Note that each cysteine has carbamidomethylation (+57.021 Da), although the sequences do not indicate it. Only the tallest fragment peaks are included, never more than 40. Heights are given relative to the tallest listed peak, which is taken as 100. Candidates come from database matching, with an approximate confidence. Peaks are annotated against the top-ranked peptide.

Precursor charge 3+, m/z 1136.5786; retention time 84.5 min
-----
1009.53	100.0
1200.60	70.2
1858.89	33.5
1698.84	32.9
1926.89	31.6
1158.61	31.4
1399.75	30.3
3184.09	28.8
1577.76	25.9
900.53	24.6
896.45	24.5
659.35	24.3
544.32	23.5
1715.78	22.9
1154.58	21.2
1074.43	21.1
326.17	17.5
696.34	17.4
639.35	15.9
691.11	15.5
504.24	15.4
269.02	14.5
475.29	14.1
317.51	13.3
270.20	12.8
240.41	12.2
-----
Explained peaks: 326.17 = internal PEV | 544.32 = y4 | 659.35 = y5 | 896.45 = b8 | 900.53 = y7 | 1009.53 = b9 | 1158.61 = y9 | 1399.75 = y11
Peptide: KIDGFSFTIPEVTISEEDIQEELKDIQQR (prob. 90%)
Mods: none | Molecular formula: C150H239N37O53 | Calculated mass: 3406.7144 Da | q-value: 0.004 | Protein match: Trigger factor (tig, A0AAE6M8H5) | Position in protein: 132-160 | Residues the ladder does not order: K1-T8, P10-D18, I19-Q20, L23-K24, I26-R29

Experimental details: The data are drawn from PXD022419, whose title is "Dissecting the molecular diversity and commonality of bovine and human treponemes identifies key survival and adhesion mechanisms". The sample: organism: Treponema phagedenis; material: cell pellet. Enzyme used for proteolysis: trypsin. Instrument = Q Exactive.